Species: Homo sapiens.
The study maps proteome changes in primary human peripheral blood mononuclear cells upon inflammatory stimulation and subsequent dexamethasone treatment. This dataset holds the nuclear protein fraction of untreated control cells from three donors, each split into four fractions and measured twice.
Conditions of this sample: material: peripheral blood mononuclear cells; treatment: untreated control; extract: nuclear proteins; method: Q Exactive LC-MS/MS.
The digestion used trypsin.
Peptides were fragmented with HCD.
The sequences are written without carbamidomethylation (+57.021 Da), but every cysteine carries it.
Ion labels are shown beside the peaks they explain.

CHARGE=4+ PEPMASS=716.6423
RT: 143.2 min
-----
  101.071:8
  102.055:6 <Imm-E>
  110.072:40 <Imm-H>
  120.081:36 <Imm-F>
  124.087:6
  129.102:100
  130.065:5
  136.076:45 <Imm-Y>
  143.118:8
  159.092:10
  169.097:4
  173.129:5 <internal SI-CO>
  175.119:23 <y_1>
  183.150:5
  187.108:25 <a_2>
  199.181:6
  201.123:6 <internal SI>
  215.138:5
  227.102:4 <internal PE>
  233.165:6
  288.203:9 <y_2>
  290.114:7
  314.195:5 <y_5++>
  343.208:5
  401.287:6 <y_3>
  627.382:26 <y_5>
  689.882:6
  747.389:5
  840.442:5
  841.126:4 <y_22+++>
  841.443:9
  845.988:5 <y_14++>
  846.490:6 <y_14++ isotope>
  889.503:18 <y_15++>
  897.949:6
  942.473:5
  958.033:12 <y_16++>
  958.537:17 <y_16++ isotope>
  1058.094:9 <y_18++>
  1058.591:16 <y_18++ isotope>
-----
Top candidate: DVKGSYVSIHSSGFRDFLLKPELLR, 90%
Modifications: none; Precursor error: +0.3 ppm; Intensity explained: 60%; Source protein: Spliceosome RNA helicase DDX39B (DDX39B, Q13838); Protein positions: 34-58; Taxon: Homo sapiens; Observed mass: 2862.540 Da